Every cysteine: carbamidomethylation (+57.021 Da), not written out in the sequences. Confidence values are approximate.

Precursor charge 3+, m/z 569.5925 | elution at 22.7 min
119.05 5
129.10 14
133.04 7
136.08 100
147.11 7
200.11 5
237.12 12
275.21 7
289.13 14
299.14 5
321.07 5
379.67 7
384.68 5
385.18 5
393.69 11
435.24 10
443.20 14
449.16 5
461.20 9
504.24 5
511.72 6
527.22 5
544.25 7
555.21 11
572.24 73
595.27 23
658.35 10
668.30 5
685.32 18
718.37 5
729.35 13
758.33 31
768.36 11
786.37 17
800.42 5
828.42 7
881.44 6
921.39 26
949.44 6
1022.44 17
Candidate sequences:
  (carb)-RENELTYYCCKK: 0.99
Modifications: carbamylation on the N-terminus
Formula: C71H111N21O24S2
Precursor error: +0.3 ppm
From protein: CD59 glycoprotein (CD59, P13987)
Location: 80-91
Species: Homo sapiens
Observed mass: 1705.756 Da
Interpreted peaks:
| m/z | ion |
|---|---|
| 147.11 | y1 |
| 275.21 | y2 |
| 435.24 | y3 |
| 595.27 | y4 |
| 758.33 | y5 |
| 379.67 | y5 2+ |
| 921.39 | y6 |
| 461.20 | y6 2+ |
| 1022.44 | y7 |
| 511.72 | y7 2+ |
| 200.11 | b1 |
| 443.20 | b3 |
| 572.24 | b4 |
| 685.32 | b5 |
| 786.37 | b6 |
| 393.69 | b6 2+ |
| 949.44 | b7 |
| 129.10 | y1-H2O |
| 555.21 | b4-NH3 |
| 668.30 | b5-NH3 |
| 768.36 | b6-H2O |
| 384.68 | b6-H2O 2+ |
| 385.18 | b6-NH3 2+ |
| 544.25 | a4 |
| 289.13 | int. CK |
| 321.07 | int. CC |
| 449.16 | int. CCK |
| 133.04 | immonium C(cam) |
| 136.08 | immonium Y |

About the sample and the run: The sample comes from Homo sapiens. The study characterises the normal human urinary proteome and endogenous peptidome as a reference for biomarker discovery. Urine from six healthy individuals was separated by ultrafiltration into a protein fraction and an endogenous peptide fraction, which were each fractionated and analysed by LC-MS/MS in duplicate injections. Recorded for this sample: material: urine; clinical group: healthy; extract: protein fraction (ultrafiltration retentate, digested); fraction: fraction 6; method: LC-MS/MS, Q Exactive. The method of fragmentation was HCD.